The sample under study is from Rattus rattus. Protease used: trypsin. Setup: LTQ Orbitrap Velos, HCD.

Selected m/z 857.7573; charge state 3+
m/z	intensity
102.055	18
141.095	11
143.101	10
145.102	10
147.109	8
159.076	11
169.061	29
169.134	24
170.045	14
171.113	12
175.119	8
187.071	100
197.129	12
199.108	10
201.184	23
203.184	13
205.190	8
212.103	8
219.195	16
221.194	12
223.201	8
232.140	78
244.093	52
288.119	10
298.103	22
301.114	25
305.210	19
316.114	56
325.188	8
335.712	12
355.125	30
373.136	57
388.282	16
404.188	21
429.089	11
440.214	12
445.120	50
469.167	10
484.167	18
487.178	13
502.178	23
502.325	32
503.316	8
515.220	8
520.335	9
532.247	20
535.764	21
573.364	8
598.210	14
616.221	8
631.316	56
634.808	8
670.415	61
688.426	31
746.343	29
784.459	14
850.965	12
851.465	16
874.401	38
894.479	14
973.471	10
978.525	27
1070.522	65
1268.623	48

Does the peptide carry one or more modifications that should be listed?
Yes, it bears acetylation on the N-terminus and an iTRAQ 8-plex tag on K10.

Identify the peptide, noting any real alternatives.
[Acetyl]-SGEGENPASK[iTRAQ8plex]PTPVQDVQGDGR (99%)

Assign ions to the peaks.
b2+ 187.071
y2+ 232.140
y10+ 1070.522
b4+ 373.136
y6+ 631.316
b3+ 316.114
int EN 244.093
y12+ 1268.623
y8+ 874.401
int SK[iTRAQ8plex]-H2O 502.325
int PASK[iTRAQ8plex] 688.426
b4-H2O+ 355.125
y7+ 746.343
b2-H2O+ 169.061
y16++ 978.525
int GEN 301.114
int PV-CO 169.134
b5+ 502.178
b3-H2O+ 298.103
y4+ 404.188
y10++ 535.764
y5+ 532.247
whole tag 305.210
b5-H2O+ 484.167
a1+ 102.055
y13++ 13C 851.465
b6-H2O+ 598.210
y14++ 894.479
int PVQD 440.214
int PV 197.129
y13++ 850.965
int PT-CO 171.113
a2+ 159.076
int PT 199.108
a3+ 288.119
y9+ 973.471
int SK[iTRAQ8plex] 520.335
y5-NH3+ 515.220
int NP 212.103
b6+ 616.221
int PVQ 325.188
y1+ 175.119

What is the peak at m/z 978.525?
m/z 978.525: y16++, the last 16 residues (PASKPTPVQDVQGDGR), charge 2+.

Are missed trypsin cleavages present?
Count: 0.

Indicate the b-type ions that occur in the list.
b2, b3, b4, b5 and b6.

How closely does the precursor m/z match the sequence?
Using the theoretical m/z of 857.7578, one obtains an error of -0.6 ppm.